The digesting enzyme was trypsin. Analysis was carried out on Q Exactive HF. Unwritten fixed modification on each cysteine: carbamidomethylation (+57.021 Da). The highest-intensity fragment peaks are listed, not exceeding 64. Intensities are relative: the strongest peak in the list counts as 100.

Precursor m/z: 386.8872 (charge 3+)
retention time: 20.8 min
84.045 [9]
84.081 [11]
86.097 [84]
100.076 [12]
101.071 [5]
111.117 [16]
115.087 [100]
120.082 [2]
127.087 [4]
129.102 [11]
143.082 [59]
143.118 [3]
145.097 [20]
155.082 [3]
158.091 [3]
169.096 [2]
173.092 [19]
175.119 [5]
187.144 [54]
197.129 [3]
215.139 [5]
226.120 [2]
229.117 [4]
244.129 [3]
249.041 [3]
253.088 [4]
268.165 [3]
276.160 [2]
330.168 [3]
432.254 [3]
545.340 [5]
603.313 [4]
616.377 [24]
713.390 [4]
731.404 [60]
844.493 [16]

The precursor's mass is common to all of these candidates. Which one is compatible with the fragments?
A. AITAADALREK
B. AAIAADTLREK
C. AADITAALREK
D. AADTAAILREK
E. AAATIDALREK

Chosen: E (AAATIDALREK). The b and y ions that match come to 5 for A, 4 for B, 5 for C, 4 for D and 7 for E.

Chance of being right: 98%
Peaks accounted for: 276.160 y2, 432.254 y3, 545.340 y4, 616.377 y5, 731.404 y6, 844.493 y7, 143.082 b2, 129.102 y1-H2O, 713.390 y6-H2O, 115.087 a2, 145.097 int. AT-CO, 155.082 int. AT-H2O, 173.092 int. AT, 187.144 int. TI-CO, 197.129 int. TI-H2O, 215.139 int. TI, 226.120 int. AAT-H2O, 229.117 int. ID, 244.129 int. AAT, 330.168 int. TID, 84.045 immonium E-H2O, 84.081 immonium K-NH3, 86.097 immonium L/I